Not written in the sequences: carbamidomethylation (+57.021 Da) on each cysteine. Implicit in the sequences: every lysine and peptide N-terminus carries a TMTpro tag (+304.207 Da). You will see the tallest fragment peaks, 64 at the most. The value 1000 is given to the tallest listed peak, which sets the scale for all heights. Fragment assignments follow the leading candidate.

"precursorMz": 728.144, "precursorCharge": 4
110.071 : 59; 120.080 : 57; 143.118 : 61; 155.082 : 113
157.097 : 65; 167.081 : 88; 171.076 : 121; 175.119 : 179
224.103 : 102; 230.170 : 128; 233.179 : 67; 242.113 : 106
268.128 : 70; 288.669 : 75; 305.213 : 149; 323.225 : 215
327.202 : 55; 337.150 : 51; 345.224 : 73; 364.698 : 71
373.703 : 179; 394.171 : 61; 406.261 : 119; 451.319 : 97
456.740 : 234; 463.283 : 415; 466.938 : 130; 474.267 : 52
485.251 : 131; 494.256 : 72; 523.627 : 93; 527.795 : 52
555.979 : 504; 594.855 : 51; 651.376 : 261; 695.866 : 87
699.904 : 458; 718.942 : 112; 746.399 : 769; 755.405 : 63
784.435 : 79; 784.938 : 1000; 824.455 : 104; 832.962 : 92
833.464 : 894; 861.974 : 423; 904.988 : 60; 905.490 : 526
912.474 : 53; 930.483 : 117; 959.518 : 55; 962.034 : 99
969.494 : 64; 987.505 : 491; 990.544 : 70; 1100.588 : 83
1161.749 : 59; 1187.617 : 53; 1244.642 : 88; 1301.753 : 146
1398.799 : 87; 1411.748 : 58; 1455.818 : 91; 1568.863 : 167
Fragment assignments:
| m/z | ion |
|---|---|
| 784.938 | y13^2 |
| 833.464 | y14^2 |
| 746.399 | b5 |
| 905.490 | y16^2 |
| 555.979 | y14^3 |
| 987.505 | b8 |
| 699.904 | y11^2 |
| 861.974 | y15^2 |
| 463.283 | b2 |
| 651.376 | y10^2 |
| 175.119 | y1 |
| 1568.863 | y13 |
| 305.213 | tag ion |
| 1301.753 | y10 |
| 466.938 | y11^3 |
| 171.076 | int(GP[Oxidation]) |
| 406.261 | b1 |
| 930.483 | b7 |
| 155.082 | int(GP) |
| 242.113 | int(GPS) |
| 824.455 | y14-18^2 |
| 224.103 | int(GPS-18) |
| 962.034 | y17^2 |
| 523.627 | y13^3 |
| 1455.818 | y12 |
| 1244.642 | b11 |
| 1398.799 | y11 |
| 1100.588 | b9 |
| 345.224 | y3 |
| 990.544 | y18^2 |
| 268.128 | int(P[Oxidation]GP) |
| 969.494 | b8-18 |
| 1187.617 | b10 |
| 912.474 | b7-18 |
| 474.267 | y4 |
| 594.855 | y9^2 |
Likeliest peptide: TGP[Oxidation]P[Oxidation]GPSGISGPP[Oxidation]GPP[Oxidation]GPAGKEGLR - favoured, 75%
Precursor neutral mass: 2908.547 Da

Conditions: Source species: Homo sapiens. Protein cleavage by trypsin. The spectra come from Orbitrap Exploris 480, and fragmentation was by HCD.